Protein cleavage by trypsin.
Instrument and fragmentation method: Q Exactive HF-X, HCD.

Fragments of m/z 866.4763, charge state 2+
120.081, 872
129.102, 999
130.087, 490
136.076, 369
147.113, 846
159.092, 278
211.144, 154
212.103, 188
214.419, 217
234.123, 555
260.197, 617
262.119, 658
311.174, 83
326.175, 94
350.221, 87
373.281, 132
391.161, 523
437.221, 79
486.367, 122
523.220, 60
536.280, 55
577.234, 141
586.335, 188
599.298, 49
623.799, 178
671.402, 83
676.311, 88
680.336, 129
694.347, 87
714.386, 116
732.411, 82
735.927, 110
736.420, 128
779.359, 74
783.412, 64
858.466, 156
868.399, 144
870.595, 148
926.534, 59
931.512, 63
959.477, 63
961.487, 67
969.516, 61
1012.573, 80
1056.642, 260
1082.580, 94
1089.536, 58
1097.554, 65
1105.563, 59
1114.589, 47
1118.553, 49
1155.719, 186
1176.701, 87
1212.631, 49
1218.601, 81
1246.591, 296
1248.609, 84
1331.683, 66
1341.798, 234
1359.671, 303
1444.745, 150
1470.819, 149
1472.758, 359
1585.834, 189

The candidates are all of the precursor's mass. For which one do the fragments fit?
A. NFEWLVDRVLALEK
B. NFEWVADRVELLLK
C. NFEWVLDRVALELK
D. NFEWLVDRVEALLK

The answer is B. Series b and y, matched ions: 10 for A, 20 for B, 14 for C and 15 for D.

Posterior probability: 0.99
Matched peaks:
147.113: y(1)+ +K
260.197: y(2)+ +L
373.281: y(3)+ +L
486.367: y(4)+ +L
1056.642: y(9)+
1155.719: y(10)+ +V
1341.798: y(11)+ +W
671.402: y(11)++
1470.819: y(12)+ +E
735.927: y(12)++
262.119: b(2)+ +NF
391.161: b(3)+ +E
577.234: b(4)+ +W
676.311: b(5)+ +V
1246.591: b(10)+
623.799: b(10)++
1359.671: b(11)+ +L
680.336: b(11)++
1472.758: b(12)+ +L
1585.834: b(13)+ +L
129.102: y(1)-H2O+
130.087: y(1)-NH3+
234.123: a(2)+
1331.683: a(11)+
120.081: imm(F)
159.092: imm(W)